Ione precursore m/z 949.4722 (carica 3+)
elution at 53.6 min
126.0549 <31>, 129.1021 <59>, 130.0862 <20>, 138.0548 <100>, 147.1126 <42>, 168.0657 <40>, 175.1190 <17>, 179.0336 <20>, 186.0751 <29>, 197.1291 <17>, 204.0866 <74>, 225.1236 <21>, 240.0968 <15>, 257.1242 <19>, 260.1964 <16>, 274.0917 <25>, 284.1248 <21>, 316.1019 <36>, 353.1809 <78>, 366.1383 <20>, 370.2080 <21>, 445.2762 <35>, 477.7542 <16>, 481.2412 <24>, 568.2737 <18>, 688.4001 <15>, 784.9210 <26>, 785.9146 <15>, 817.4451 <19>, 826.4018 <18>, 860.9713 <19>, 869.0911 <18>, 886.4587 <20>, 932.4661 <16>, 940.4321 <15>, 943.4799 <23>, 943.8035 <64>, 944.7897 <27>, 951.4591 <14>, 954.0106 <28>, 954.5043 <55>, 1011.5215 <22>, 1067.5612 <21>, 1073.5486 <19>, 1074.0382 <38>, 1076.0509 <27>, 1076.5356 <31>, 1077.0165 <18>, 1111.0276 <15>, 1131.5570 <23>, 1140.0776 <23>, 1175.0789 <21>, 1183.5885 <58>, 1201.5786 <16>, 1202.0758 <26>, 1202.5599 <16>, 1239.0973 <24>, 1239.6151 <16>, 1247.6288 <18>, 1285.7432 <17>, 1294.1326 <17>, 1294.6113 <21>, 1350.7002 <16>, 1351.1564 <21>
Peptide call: [Gln->pyro-Glu]-QLQQSQEDADRLQQQLHEKDANLK [confident]
Chemical formula: C118H192N38O44
Monoisotopic mass: 2845.3955 Da
Precursor mass error: -0.2 ppm
Intensity explained: 52%
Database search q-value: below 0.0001
Species: Dicentrarchus labrax
Observed mass: 2845.395 Da
Order not fixed by the main ion series: Q1-L2, A9-D10, R11-Q14, Q15-L16, K19-D20, A21-N22
What each peak is: 147.1126 -> y1, 260.1964 -> y2, 445.2762 -> y4, 688.4001 -> y6, 817.4451 -> y7, 954.5043 -> y8, 477.7542 -> y8(2+), 860.9713 -> y14(2+), 954.0106 -> y16(2+), 1011.5215 -> y17(2+), 1076.0509 -> y18(2+), 1140.0776 -> y19(2+), 1183.5885 -> y20(2+), 1247.6288 -> y21(2+), 225.1236 -> b2, 353.1809 -> b3, 481.2412 -> b4, 568.2737 -> b5, 826.4018 -> b14(2+), 1201.5786 -> b20(2+), 1294.1326 -> b22(2+), 129.1021 -> y1-18, 130.0862 -> y1-17, 1131.5570 -> y19-17(2+), 1175.0789 -> y20-17(2+), 1239.0973 -> y21-17(2+), 197.1291 -> a2, 943.4799 -> precursor-18(3+), 943.8035 -> precursor-17(3+), 257.1242 -> internal QQ, 370.2080 -> internal LQQ, 1202.0758 -> b20(2+) 13C

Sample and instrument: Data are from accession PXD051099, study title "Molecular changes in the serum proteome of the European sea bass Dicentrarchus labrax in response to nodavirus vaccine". Species of origin: Dicentrarchus labrax. Conditions of this sample: material: blood serum. Digest: trypsin. Instrument of acquisition: Orbitrap Exploris 480.